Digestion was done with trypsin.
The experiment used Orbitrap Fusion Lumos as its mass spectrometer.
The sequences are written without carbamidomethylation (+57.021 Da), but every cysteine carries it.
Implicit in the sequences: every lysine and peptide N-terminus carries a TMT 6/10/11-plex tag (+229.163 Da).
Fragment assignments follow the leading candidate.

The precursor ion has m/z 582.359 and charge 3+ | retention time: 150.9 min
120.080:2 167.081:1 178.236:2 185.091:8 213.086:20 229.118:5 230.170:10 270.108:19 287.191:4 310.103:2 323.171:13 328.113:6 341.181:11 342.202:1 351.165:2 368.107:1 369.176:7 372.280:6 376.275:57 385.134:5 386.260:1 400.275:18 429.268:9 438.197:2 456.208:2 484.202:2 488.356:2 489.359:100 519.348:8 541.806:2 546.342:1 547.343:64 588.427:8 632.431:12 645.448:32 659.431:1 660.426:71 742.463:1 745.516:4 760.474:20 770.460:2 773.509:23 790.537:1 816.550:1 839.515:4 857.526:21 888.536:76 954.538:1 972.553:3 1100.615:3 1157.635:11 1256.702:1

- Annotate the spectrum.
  {"120.080": "imm(F)", "185.091": "internal-DP-CO", "213.086": "internal-DP", "229.118": "internal-ID", "230.170": "tag ion", "270.108": "internal-PN(deam)G", "287.191": "b1", "328.113": "internal-DPN(deam)", "342.202": "internal-IID", "369.176": "internal-PN(deam)GV", "372.280": "a2", "376.275": "y1", "385.134": "internal-DPN(deam)G", "400.275": "b2", "429.268": "y6²⁺", "489.359": "y2", "519.348": "a3", "547.343": "b3", "588.427": "y3", "632.431": "a4", "645.448": "y4", "660.426": "b4", "745.516": "a5", "760.474": "y5", "773.509": "b5", "857.526": "y6", "888.536": "b6", "954.538": "y7-H2O", "972.553": "y7", "1100.615": "b8", "1157.635": "b9", "1256.702": "b10"}

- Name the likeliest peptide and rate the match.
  {"GLFIIDPN(deam)GVIK": "very strong"}

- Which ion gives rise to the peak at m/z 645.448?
  m/z 645.448 is y4: the last 4 residues (GVIK), charge 1+.

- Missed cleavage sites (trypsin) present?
  None were missed.